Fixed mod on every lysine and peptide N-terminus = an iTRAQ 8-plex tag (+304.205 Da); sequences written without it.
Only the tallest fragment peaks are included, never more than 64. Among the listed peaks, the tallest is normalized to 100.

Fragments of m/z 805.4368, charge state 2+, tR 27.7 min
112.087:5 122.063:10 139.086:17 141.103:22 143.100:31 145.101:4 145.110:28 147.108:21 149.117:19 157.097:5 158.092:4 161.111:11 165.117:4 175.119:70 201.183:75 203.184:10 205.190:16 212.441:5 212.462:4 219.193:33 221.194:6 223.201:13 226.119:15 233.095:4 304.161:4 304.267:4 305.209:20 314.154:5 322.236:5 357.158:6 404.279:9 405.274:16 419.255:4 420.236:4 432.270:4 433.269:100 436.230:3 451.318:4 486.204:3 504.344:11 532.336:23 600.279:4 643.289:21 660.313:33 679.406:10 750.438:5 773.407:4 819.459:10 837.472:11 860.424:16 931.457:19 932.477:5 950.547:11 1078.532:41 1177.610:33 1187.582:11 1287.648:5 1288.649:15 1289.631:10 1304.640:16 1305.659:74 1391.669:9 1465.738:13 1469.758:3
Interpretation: QVFASLPQMER (confidence 99%)
Mods: only the fixed ones
From protein: WD repeat domain 1 (A0A3Q1GQZ3)
Position in protein: 7-17
Protein's organism: Acanthochromis polyacanthus
Residues whose order the peaks leave open: P7-M9
Peak annotations: {"b1+": 433.27, "y1+": 175.12, "y9+": 1078.53, "y5+": 660.31, "y10+": 1177.61, "b2+": 532.34, "y5-NH3+": 643.29, "tag ion": 305.21, "y8+": 931.46, "a1+": 405.27, "y7+": 860.42, "int(PQ)": 226.12, "b5+": 837.47, "b6+": 950.55, "a2+": 504.34, "b3+": 679.41, "b5-H2O+": 819.46, "int(PQM)": 357.16, "b4+": 750.44, "immonium R-NH3": 112.09, "y6+": 773.41, "y1-NH3+": 158.09, "y2+": 304.16}

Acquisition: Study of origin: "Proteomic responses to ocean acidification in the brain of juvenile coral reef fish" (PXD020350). The analysed material came from Acanthochromis polyacanthus. Experimental condition: material: whole brain; time: juvenile, 5 weeks old; extract: protein, tryptic peptides, SCX fractionated; mixed channels: control and elevated CO2 (short-term, long-term, inter-generational) for sensitive and tolerant parental phenotypes. For digestion, trypsin was used. These spectra were measured on Q Exactive HF.